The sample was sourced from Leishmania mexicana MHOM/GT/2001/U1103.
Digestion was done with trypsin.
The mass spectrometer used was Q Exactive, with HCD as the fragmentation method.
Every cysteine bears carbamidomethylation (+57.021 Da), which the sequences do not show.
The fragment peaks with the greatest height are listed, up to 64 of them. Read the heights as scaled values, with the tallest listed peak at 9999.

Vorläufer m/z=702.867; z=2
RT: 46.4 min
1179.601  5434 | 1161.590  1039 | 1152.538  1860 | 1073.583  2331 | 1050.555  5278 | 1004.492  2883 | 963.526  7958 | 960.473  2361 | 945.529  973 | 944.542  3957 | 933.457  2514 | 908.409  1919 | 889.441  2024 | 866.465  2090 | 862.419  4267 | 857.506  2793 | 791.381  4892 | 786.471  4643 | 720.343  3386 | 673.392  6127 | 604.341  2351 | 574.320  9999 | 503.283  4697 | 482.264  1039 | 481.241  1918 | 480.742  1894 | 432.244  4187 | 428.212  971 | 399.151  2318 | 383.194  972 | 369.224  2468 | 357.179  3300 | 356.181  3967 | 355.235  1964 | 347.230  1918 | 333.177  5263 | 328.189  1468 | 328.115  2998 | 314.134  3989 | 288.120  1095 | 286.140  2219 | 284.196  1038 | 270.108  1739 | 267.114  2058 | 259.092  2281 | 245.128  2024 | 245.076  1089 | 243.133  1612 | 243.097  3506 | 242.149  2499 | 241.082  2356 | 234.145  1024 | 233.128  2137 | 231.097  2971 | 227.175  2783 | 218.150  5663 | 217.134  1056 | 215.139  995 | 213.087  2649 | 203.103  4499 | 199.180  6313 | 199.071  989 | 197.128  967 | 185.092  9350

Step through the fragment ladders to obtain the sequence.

The 2+ precursor ion, m/z 702.867, has neutral mass 1403.719 Da.

Reading the y ions from the C-terminus, with water plus a proton (19.018) as the start:
y2 218.150: +199.132 = a mass that would fit A + K
y3 333.177: +115.027 = D
y4 432.244: +99.067 = V
y5 503.283: +71.039 = A
y6 574.320: +71.037 = A
y7 673.392: +99.072 = V
y8 786.471: +113.079 = L/I
y9 857.506: +71.035 = A
y10 944.542: +87.036 = S
y11 1073.583: +129.041 = E
Last y ion to MH+: 331.14 = residues left unassigned

So far the sequence reads <gap 331.14>ESALVAAVD<gap 199.132>, with masses in place of the unread parts. L = Leu or Ile.

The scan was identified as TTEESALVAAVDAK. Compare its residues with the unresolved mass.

TTE weighs 331.138, for the gap of 331.14.
AK weighs 199.132, for the gap of 199.132.
Its calculated mass is 1403.714 Da, and the precursor gives 1403.719.

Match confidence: 99%
Ions assigned: {"y2 +AK": 218.150, "y3 +D": 333.177, "y4 +V": 432.244, "y5 +A": 503.283, "y6 +A": 574.320, "y7 +V": 673.392, "y8 +L": 786.471, "y9 +A": 857.506, "y10 +S": 944.542, "y11 +E": 1073.583, "b2 +TT": 203.103, "y7-H2O++": 328.189, "b2-H2O": 185.092, "b3-H2O": 314.134, "int. VAA": 242.149, "int. ESA-H2O": 270.108, "int. ALV": 284.196, "int. AVD": 286.140, "int. ESA": 288.120, "int. ALVA": 355.235, "int. AAVD": 357.179}
Likely co-fragmented peptide: ILESPYVQSTLR, 2+, precursor 703.39. Ions: b2 227.175, y5 604.341, y8 963.526, y9 1050.555, y10 1179.601